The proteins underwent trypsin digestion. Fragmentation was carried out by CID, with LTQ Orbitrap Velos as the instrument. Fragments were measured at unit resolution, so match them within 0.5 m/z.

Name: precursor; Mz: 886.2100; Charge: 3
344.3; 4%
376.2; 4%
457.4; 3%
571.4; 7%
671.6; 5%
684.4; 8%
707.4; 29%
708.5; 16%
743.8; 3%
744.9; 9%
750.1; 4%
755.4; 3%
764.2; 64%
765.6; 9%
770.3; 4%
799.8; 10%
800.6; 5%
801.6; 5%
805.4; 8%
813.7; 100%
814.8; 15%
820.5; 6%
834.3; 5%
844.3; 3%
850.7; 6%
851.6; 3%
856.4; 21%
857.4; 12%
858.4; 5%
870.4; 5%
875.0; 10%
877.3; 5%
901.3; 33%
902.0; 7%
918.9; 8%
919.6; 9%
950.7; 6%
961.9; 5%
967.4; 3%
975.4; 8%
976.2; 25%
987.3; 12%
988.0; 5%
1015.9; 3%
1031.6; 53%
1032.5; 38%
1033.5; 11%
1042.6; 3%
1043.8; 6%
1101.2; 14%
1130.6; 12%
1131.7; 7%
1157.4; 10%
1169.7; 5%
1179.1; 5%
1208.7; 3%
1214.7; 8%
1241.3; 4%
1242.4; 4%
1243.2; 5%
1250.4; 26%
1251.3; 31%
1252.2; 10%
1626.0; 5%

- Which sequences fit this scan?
  1. (+229.16)-NINIGDISIK(+229.16)VPNLPSFK(+229.16) (secure, 99%)

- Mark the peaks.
  y1+ (376.2), y4+ (707.4), y5+ (820.5), y7+ (1031.6), y8+ (1130.6), y9++ (744.9), y12++ (901.3), y14++ (987.3), y15++ (1043.8), y16++ (1101.2), y17++ (1157.4), b1+ (344.3), b2+ (457.4), b3+ (571.4), b4+ (684.4), b6+ (856.4), b9+ (1169.7), b10++ (764.2), b11+ (1626.0), b11++ (813.7), b13++ (918.9), b14++ (975.4), y4+ M+1 (708.5), b6+ M+1 (857.4), y7+ M+1 (1032.5), y8+ M+1 (1131.7)

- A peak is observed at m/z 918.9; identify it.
  m/z 918.9 represents b13++, namely the first 13 residues (NINIGDISIKVPN), charge 2+.

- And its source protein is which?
  AP-3 complex subunit sigma-1 (Ap3s1, Q9DCR2), residues 176 to 193.

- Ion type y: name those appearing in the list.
  y1, y4, y5, y7, y8, y9, y12, y14, y15, y16 and y17.

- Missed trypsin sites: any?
  1, namely after K10.